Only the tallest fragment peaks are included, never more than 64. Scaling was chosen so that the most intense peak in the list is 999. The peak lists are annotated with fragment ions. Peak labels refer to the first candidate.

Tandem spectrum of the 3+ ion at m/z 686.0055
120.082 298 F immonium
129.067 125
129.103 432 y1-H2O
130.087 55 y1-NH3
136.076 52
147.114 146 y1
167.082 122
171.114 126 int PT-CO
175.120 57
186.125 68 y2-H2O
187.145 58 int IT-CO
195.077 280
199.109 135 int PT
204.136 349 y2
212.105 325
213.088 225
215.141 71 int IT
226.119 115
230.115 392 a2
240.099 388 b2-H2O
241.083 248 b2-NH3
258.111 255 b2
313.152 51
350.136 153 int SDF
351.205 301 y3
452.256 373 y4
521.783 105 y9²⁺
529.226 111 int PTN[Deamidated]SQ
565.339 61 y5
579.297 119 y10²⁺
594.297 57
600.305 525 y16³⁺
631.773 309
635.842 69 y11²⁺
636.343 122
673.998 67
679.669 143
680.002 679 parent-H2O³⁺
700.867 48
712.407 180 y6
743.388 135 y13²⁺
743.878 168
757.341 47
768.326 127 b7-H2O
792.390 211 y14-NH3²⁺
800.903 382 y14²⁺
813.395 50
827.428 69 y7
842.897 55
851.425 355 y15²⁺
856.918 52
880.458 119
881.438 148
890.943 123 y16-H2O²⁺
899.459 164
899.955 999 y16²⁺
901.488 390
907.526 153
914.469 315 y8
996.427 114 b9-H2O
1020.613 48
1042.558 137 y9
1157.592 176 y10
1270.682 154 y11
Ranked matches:
1) QEPTN[Deamidated]SQIDKSDFITFGK (0.80)
2) QEPTNSQ[Deamidated]IDKSDFITFGK (0.20)
Positional isomers that this scan does not fully resolve.
Measured neutral mass: 2054.995 Da

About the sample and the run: The analysed material came from Homo sapiens. Peptides were generated by digestion with trypsin. Precursors were fragmented using HCD.